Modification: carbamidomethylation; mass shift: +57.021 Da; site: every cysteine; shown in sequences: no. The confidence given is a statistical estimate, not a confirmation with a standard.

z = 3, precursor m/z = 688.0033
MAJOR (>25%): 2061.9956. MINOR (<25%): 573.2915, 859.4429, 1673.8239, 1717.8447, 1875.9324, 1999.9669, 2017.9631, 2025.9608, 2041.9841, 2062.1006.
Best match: GESAPAVATGDGVKEPLNRR with a calcium ion in place of two protons (+37.947 Da) (unlocalised)
Confidence: very low
Matched peaks: 859.4429 y16++; 1717.8447 y16; 1875.9324 y18; 2061.9956 parent

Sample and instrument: This sample is of Caulobacter vibrioides NA1000 origin. Sample details: strain: NA1000; medium: PYE. The protease here was trypsin. MS instrument: timsTOF Pro.